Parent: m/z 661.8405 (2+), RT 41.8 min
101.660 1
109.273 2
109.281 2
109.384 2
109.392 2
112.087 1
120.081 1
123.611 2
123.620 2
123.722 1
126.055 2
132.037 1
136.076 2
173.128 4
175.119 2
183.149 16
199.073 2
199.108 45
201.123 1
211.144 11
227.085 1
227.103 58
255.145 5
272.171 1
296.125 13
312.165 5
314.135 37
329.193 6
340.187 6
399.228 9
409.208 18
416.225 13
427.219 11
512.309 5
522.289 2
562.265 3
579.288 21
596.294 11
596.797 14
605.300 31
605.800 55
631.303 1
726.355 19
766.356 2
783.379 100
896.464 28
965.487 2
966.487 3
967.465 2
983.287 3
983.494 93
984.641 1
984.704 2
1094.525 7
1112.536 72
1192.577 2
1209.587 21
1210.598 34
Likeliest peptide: IPESLGFYSGPR (0.99)
Elemental formula: C61H91N15O18; Matched intensity: 83%; Bonds covered: 11 of 11; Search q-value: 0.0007; Protein: PTS system, glucose-like IIBC component (CD630_30300, Q184L8); Protein positions: 165-176; Neutral mass: 1321.666 Da; Stretches of unproven order: none
Annotation:
m/z 112.087: immonium R-NH3
m/z 120.081: immonium F
m/z 136.076: immonium Y
m/z 173.128: internal SL-CO
m/z 175.119: y1
m/z 183.149: a2
m/z 199.108: internal PE-CO
m/z 201.123: internal SL
m/z 211.144: b2
m/z 227.103: internal PE
m/z 255.145: y2-NH3
m/z 272.171: y2
m/z 296.125: internal PES-H2O
m/z 312.165: y3-NH3
m/z 314.135: internal PES
m/z 329.193: y3
m/z 340.187: b3
m/z 409.208: b4-H2O
m/z 416.225: y4
m/z 427.219: b4
m/z 522.289: b5-H2O
m/z 562.265: y5-NH3
m/z 579.288: y5
m/z 596.294: y11-H2O 2+
m/z 596.797: y11-H2O 2+ iso1
m/z 605.300: y11 2+
m/z 726.355: y6
m/z 766.356: y7-NH3
m/z 783.379: y7
m/z 896.464: y8
m/z 965.487: y9-H2O
m/z 983.494: y9
m/z 1094.525: y10-H2O
m/z 1112.536: y10
m/z 1209.587: y11

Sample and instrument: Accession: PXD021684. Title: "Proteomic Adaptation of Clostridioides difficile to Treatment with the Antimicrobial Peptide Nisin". Biological source: Clostridioides difficile 630. Experimental condition: strain: 630Δerm; genotype: wild type; material: cells; medium: brain heart infusion; treatment: none (control, before nisin); time: 0 min; extract: membrane fraction; method: Q Exactive, top10 DDA. Peptides were generated by digestion with trypsin. Precursors were fragmented using HCD.